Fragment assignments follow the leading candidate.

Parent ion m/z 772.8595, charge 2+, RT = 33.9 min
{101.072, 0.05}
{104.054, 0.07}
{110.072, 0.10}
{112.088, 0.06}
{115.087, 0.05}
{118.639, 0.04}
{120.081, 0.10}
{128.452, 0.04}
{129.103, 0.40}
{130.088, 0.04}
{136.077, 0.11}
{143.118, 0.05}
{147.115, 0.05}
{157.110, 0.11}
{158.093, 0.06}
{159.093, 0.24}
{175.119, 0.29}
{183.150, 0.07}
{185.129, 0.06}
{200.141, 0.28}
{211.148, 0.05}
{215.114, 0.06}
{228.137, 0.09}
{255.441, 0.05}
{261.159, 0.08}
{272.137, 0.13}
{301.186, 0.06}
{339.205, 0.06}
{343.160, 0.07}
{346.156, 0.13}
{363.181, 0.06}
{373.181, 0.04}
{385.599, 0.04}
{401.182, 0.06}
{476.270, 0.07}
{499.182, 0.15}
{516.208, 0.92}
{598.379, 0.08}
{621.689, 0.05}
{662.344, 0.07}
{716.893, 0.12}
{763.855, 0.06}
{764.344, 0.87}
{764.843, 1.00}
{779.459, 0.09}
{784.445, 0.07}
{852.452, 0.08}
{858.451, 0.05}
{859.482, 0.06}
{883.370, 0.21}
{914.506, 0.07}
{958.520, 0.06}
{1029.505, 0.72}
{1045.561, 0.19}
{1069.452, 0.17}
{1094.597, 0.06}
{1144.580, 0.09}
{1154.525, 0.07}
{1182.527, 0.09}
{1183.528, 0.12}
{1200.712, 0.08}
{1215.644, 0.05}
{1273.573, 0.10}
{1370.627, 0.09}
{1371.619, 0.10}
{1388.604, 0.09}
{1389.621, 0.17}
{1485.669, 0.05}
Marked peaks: y_1 (175.12) | y_3 (363.18) | y_4 (476.27) | y_5 (662.34) | y_8 (1029.51) | y_10 (1273.57) | y_11 (1388.60) | b_2 (272.14) | b_3 (401.18) | b_4 (516.21) | b_7 (883.37) | b_8 (1069.45) | b_9 (1182.53) | y_1-18 (157.11) | y_1-17 (158.09) | y_2-17 (215.11) | y_3-17 (346.16) | b_4-17 (499.18) | a_3 (373.18) | prec-18^2 (763.86) | prec-17^2 (764.34) | imm. M (104.05) | imm. R-17 (112.09) | imm. F (120.08) | imm. Y (136.08) | imm. W (159.09) | prec-17^2 iso1 (764.84) | b_9 iso1 (1183.53)
Proposed peptide: RDEDGYFWIMGR, confident, 99%
Modified residues: none
Molecular formula: C69H97N19O20S
Monoisotopic mass: 1543.6878 Da
Bond coverage: 8 of 11
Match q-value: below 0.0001
Residues the ladder does not order: G5-F7, M10-G11

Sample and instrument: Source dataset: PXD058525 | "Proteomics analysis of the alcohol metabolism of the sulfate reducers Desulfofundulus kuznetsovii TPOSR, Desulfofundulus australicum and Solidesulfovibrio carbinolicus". Sample conditions: material: cells; genotype: wild type; treatment: electron donor: ethanol; dose: 20 mM; medium: sulfate basal medium with cobalt and vitamin B12; time: mid-exponential phase. The proteins had been digested by trypsin. Which instrument and fragmentation? Orbitrap Exploris 480 and HCD.